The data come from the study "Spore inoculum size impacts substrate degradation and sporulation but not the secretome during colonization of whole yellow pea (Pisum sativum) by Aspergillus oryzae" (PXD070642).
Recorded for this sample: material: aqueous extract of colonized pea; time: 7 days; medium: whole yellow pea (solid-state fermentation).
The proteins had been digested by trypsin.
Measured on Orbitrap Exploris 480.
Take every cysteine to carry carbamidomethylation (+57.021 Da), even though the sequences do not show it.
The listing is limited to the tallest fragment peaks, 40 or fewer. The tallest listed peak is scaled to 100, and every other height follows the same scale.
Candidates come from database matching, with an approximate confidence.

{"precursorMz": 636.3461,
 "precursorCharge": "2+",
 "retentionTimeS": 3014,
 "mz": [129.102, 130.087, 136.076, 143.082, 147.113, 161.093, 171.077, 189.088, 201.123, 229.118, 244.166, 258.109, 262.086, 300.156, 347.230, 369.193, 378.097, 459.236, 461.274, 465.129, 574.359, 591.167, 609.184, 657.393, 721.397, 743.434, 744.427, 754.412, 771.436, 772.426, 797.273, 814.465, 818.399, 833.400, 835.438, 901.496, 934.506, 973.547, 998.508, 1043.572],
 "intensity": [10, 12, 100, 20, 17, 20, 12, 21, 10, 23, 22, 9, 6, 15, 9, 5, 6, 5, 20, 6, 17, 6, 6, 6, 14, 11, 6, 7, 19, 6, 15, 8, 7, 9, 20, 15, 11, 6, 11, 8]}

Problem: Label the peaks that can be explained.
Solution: 147.113: y1 +K | 244.166: y2 +P | 743.434: y7 | 814.465: y8 +A | 901.496: y9 +S | 1043.572: y11 +AA | 229.118: b2 +LD | 300.156: b3 +A | 129.102: y1-H2O | 130.087: y1-NH3 | 201.123: a2 | 258.109: int(DAA)

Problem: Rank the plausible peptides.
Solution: LDAASATGLDIPK (very strong)